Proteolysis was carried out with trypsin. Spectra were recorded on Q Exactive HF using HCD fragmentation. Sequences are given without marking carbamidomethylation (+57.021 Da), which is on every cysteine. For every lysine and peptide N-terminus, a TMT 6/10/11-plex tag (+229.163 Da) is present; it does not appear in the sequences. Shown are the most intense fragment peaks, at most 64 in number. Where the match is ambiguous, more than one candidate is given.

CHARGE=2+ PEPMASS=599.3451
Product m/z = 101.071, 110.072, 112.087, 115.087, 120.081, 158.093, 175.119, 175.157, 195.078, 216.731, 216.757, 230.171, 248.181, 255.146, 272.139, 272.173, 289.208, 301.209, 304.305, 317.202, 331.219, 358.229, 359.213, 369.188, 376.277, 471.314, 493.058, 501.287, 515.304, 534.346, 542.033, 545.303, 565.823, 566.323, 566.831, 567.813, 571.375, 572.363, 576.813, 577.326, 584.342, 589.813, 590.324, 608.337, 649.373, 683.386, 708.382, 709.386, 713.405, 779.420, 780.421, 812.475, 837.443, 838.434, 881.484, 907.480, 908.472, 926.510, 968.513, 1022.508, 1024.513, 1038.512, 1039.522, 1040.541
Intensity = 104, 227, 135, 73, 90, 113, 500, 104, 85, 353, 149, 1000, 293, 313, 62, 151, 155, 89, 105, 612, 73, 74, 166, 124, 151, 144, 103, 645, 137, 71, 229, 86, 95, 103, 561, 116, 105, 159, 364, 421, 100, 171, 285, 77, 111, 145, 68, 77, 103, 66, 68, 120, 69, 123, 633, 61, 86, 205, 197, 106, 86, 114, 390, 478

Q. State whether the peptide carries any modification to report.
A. None to report.

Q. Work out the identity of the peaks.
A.
- 175.119: y1 +R
- 272.173: y2 +P
- 683.386: y6
- 881.484: y8 +PT
- 317.202: b1 +S
- 515.304: b3 +PT
- 713.405: b5 +PT
- 812.475: b6 +V
- 926.510: b7 +N
- 158.093: y1-NH3
- 255.146: y2-NH3
- 369.188: y3-NH3
- 289.208: a1
- 112.087: imm. R-NH3
- 230.171: intact tag

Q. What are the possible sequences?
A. SPTPTVNPR - firm, 99%

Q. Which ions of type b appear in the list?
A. b1, b3, b5, b6 and b7.

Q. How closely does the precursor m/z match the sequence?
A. The calculated m/z is 599.3431, so the error is +3.4 ppm.

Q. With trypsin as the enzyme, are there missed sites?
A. Missed sites: 0.

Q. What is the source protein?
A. BBX high mobility group box domain containing (Bbx, A0A8I5ZRG6), residues 159 to 167.